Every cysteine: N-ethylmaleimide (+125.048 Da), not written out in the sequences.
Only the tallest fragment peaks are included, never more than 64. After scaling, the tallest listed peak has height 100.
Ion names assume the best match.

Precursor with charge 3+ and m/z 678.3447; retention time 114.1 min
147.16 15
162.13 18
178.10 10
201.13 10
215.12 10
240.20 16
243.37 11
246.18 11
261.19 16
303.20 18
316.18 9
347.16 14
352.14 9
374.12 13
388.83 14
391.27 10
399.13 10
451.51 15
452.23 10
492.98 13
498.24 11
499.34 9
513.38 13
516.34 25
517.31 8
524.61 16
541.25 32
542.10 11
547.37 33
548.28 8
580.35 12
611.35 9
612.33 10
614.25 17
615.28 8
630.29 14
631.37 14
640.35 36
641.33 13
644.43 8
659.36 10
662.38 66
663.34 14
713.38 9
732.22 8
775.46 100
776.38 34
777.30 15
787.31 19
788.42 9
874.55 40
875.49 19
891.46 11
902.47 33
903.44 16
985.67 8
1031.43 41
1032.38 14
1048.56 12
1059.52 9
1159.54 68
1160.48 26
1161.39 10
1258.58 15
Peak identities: 147.16: y(1) | 246.18: y(2) | 347.16: y(3) | 547.37: y(5) | 662.38: y(6) | 775.46: y(7) | 874.55: y(8) | 541.25: b(4) | 640.35: b(5) | 902.47: b(7) | 1031.43: b(8) | 516.34: b(8)++ | 1159.54: b(9) | 580.35: b(9)++ | 1258.58: b(10) | 630.29: b(10)++ | 492.98: y(9)-H2O++ | 162.13: a(1) | 261.19: a(2) | 612.33: a(5) | 787.31: b(6) or b(13)++ | 542.10: b(4) M+1 | 548.28: y(5) M+1 | 641.33: b(5) M+1 | 663.34: y(6) M+1 | 776.38: y(7) M+1 | 875.49: y(8) M+1 | 903.44: b(7) M+1 | 1032.38: b(8) M+1 | 1160.48: b(9) M+1
Peptide call: (+42.01)-FVDHVFDEQVIDSLTVK, 0.55 or anything else, 0.45

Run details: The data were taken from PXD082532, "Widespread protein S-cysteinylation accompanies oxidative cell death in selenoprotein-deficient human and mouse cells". The study covers Homo sapiens and Mus musculus. The sample: extract: in-gel tryptic digest. Protein digestion was performed with trypsin. MS2 spectra: HCD, acquired on Orbitrap Fusion Lumos. The fragment scans are low resolution (about ±0.5 m/z).